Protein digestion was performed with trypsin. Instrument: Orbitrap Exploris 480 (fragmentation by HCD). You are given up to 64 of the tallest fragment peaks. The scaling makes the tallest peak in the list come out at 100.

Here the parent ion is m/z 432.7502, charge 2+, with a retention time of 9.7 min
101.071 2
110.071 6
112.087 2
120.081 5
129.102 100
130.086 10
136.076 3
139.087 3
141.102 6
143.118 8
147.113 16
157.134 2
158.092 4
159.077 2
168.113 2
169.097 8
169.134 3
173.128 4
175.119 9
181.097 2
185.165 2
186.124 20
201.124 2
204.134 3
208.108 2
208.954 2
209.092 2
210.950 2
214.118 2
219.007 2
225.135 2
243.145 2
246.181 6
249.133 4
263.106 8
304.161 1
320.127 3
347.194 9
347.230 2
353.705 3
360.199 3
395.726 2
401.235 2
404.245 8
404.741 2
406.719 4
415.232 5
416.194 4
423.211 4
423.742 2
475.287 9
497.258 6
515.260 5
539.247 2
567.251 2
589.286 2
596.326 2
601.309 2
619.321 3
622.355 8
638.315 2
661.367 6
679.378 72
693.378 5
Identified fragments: 120.081 [imm F], 129.102 [y1-H2O], 130.086 [y1-NH3], 147.113 [y1], 159.077 [GT internal], 168.113 [b2-H2O], 169.097 [b2-NH3], 173.128 [TV-CO internal], 186.124 [b2], 201.124 [TV internal], 225.135 [b3-H2O], 243.145 [b3], 246.181 [y2], 347.230 [y3], 395.726 [y8-NH3(2+)], 423.742 [prec-H2O(2+)], 475.287 [y5], 601.309 [b7-H2O], 619.321 [b7], 622.355 [y6], 661.367 [y7-H2O], 679.378 [y7]
Likeliest peptide: GKGFAGTVK (0.99)
Modifications: none
Calculated mass: 863.4865 Da
Matched intensity: 66%
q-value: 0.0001
Observed mass: 863.486 Da
Order not shown by the fragments: G1-K2, A5-G6